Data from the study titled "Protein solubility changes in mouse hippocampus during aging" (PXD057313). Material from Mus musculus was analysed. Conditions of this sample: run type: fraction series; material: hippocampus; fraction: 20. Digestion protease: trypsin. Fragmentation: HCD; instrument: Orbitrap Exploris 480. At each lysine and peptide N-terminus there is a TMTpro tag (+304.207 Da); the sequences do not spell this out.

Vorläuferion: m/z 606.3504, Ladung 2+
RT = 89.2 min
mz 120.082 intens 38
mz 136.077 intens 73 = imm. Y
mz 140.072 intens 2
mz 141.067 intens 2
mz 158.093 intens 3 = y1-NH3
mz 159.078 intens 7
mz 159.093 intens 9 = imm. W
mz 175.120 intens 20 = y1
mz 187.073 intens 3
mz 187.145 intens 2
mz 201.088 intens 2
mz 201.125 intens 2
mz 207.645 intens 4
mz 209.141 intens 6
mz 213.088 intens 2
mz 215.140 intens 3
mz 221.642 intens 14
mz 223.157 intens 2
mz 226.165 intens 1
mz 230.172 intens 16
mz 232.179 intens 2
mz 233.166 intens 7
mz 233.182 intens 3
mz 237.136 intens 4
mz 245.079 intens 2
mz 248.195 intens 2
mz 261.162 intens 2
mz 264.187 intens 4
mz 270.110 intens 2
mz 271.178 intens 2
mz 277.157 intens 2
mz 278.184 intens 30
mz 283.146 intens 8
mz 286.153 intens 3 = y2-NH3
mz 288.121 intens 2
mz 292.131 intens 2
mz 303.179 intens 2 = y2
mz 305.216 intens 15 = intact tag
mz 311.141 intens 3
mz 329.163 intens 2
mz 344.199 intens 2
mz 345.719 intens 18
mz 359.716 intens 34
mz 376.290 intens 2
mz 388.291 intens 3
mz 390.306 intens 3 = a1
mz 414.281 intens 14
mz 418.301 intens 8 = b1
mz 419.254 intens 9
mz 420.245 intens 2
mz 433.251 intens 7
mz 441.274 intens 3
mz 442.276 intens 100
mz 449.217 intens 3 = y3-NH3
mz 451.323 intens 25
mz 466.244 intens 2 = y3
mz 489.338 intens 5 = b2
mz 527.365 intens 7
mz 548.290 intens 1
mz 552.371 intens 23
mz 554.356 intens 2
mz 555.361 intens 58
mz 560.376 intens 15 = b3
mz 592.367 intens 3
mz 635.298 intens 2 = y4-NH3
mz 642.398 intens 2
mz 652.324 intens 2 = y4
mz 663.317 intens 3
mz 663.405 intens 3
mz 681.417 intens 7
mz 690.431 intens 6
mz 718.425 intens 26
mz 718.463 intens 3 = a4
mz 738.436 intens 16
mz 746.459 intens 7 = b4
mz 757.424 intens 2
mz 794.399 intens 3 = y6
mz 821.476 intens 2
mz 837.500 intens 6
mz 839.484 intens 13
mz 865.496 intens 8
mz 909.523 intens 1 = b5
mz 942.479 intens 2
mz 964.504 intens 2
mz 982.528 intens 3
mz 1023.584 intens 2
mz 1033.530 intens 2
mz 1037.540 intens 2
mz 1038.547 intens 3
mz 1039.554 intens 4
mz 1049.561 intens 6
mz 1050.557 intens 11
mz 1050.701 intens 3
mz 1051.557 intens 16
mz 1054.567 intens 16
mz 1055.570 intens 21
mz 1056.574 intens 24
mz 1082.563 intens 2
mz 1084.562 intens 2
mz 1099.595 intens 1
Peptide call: LAAWYQR
Confidence in the match: 99%
Other candidates: -
Error: +6.5 ppm
Observed mass: 1210.686 Da
Order taken from the database: none